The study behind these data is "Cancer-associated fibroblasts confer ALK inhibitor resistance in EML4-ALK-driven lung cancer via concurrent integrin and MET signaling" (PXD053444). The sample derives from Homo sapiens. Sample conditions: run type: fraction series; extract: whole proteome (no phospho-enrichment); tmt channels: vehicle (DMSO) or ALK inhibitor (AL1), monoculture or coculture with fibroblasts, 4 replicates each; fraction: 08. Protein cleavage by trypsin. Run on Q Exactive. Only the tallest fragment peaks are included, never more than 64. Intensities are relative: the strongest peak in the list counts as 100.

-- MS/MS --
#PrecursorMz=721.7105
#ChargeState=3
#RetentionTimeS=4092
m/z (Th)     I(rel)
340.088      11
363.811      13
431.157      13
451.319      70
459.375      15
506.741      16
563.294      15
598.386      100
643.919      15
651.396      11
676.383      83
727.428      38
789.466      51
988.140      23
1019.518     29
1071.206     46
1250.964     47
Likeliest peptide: (tmtpro)-EELLDDATNMEFK(tmtpro) (confidence 0.99)
PTMs: a TMTpro tag on the N-terminus and a TMTpro tag on K13
Molecular formula: C82[13C]14H153N17[15N]4O32S
Calculated monoisotopic mass: 2162.1062 Da
Error: +1.6 ppm
Matched intensity: 65%
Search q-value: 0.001
Source protein: Dual serine/threonine and tyrosine protein kinase (DSTYK, Q6XUX3)
Residues: 429-441
Observed mass: 2162.110 Da
Peak labels:
| m/z | ion |
|---|---|
| 451.319 | y1+ |
| 563.294 | b2+ |
| 598.386 | y2+ |
| 676.383 | b3+ |
| 727.428 | y3+ |
| 789.466 | b4+ |
| 1019.518 | b6+ |